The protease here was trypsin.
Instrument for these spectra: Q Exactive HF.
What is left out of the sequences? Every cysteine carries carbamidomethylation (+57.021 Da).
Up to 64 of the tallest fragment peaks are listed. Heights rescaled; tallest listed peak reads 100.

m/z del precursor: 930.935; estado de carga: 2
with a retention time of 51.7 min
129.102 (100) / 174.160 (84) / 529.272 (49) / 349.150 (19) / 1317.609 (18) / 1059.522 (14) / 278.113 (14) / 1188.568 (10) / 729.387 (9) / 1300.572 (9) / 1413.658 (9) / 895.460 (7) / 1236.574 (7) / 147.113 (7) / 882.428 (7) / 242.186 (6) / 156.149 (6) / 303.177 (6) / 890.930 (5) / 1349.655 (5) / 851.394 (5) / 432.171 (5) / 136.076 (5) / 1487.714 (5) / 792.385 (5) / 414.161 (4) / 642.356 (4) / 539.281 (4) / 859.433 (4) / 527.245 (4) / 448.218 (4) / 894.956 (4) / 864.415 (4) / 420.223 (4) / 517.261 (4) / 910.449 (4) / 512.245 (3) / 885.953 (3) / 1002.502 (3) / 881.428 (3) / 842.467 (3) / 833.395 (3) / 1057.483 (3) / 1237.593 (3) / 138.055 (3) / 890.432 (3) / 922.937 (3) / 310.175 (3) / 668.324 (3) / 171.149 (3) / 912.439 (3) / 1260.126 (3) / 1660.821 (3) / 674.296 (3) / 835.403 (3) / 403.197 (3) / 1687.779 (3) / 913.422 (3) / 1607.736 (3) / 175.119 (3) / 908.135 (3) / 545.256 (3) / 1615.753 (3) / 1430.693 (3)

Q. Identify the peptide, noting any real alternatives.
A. YNAVIDQM(ox)LEEGTAYK
Confidence in the match: secure

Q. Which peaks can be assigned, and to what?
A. y1 147.11, y2 310.18, y5 539.28, y6 668.32, y8 910.45, y9 1057.48, y11 1300.57, y12 1413.66, y14²⁺ 792.39, b2 278.11, b3 349.15, b4 448.22, y1-H2O 129.10, y11-CH4SO 1236.57, y12-CH4SO 1349.66, a4 420.22, immonium Y 136.08

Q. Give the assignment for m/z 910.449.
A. The ion y8 gives the peak at m/z 910.449; it corresponds to the last 8 residues (LEEGTAYK), charge 1+.

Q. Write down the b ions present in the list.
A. b2, b3 and b4.